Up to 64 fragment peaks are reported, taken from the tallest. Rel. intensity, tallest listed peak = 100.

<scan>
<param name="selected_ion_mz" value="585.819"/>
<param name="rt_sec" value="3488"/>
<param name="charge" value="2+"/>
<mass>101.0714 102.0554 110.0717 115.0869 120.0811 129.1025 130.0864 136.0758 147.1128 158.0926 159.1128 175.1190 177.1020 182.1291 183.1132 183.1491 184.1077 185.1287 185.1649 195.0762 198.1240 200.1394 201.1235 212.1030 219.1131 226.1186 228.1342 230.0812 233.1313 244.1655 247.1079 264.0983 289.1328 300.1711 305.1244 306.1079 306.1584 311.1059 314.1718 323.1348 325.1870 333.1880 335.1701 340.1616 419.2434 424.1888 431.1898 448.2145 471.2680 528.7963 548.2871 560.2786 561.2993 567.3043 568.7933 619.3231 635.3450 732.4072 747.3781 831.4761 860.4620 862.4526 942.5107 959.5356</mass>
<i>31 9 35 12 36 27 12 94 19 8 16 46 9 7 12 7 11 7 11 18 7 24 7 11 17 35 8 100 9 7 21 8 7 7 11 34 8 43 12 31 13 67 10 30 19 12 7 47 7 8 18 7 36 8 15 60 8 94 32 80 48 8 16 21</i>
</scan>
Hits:
1. NPQVLAEIMR, probability 99%
Formula: C50H87N15O15S
Calculated mass: 1169.6227 Da
Explained intensity: 37%
Bond coverage: 9 of 9
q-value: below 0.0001
Protein match: GH01576p (msk, Q86NK4)
Residues: 492-501
Organism: Drosophila melanogaster
Precursor neutral mass: 1169.623 Da
Order not shown by the fragments: none
Matched peaks:
- y6, 732.4072
- y7, 831.4761
- y5, 619.3231
- y1, 175.1190
- imm Q, 101.0714
- b3-17, 323.1348
- b3, 340.1616
- y8, 959.5356
- y3, 419.2434
- y4, 548.2871
- b2-17, 195.0762
- y8-17, 942.5107
- PQV internal, 325.1870
- LAE internal, 314.1718
- b2, 212.1030
- a2, 184.1077
- imm E, 102.0554
- y1-17, 158.0926
- y2, 306.1584
- y9^2, 528.7963
- y2-17, 289.1328
- y8-18^2, 471.2680

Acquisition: The sample was taken from Drosophila melanogaster. Proteins were proteolysed with trypsin. MS/MS on Q Exactive, fragmentation by HCD.